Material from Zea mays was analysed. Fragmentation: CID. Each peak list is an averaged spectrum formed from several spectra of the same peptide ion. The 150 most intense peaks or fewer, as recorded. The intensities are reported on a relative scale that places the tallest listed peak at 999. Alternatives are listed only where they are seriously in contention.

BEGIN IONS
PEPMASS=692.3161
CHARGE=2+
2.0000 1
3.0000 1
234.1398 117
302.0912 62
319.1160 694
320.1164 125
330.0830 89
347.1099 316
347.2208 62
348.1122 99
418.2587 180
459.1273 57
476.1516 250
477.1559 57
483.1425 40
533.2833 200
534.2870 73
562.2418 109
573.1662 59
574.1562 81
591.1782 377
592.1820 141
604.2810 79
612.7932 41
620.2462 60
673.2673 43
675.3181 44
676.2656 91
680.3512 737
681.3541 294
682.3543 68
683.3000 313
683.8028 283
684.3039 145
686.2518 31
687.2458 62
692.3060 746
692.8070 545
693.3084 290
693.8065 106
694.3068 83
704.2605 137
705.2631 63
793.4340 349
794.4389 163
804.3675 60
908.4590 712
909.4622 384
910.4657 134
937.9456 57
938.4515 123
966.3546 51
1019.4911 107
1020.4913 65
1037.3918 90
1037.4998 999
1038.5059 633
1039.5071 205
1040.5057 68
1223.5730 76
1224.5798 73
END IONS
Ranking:
* C(cam)WEDIFDAISK (99%)
Chemical formula: C62H90N14O20S; Explained intensity: 91%; Bond coverage: 9 of 10
Fragment ions:
  1037.4998 y9
  692.3060 precursor^2
  680.3512 y6
  908.4590 y8
  319.1160 a2
  1038.5059 y9+i
  692.8070 precursor^2+i
  909.4622 y8+i
  591.1782 b4
  793.4340 y7
  347.1099 b2
  683.3000 precursor-18^2
  681.3541 y6+i
  693.3084 precursor^2+2i
  683.8028 precursor-18^2+i
  476.1516 b3
  1039.5071 y9+2i
  533.2833 y5
  418.2587 y4
  794.4389 y7+i
  684.3039 precursor-18^2+2i
  592.1820 b4+i
  704.2605 b5
  910.4657 y8+2i
  320.1164 a2+i
  234.1398 y2
  1019.4911 y9-18
  693.8065 precursor^2+3i
  348.1122 b2+i
  676.2656 a5
  1037.3918 b8
  1223.5730 y10
  534.2870 y5+i
  1224.5798 y10+i
  1040.5057 y9+3i
  682.3543 y6+2i
  1020.4913 y9-18+i
  705.2631 b5+i
  347.2208 y3
  573.1662 b4-18
  477.1559 b3+i
  966.3546 b7
  686.2518 b5-18